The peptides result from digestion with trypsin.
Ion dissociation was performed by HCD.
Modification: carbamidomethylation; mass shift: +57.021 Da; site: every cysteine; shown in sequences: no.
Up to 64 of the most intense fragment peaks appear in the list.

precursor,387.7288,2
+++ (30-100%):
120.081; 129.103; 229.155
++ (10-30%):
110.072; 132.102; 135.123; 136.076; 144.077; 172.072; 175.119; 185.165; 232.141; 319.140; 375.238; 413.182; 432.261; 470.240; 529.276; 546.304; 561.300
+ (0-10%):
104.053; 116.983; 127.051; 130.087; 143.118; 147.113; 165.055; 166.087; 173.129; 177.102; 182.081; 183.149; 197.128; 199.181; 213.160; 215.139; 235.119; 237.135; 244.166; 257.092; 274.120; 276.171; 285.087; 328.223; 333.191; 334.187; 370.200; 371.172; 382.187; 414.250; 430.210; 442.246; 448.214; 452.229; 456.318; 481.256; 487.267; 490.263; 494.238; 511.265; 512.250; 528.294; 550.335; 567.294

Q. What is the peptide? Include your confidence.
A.
#1 NGFKVPL, very likely, 95%

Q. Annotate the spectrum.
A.
y1	132.102
y2	229.155
y3	328.223
y4	456.318
b2	172.072
b3	319.140
b5	546.304
b4-NH3	430.210
b5-H2O	528.294
b5-NH3	529.276
a2	144.077
int. GFK	333.191
int. FKV	375.238
int. GFKV	432.261
immonium F	120.081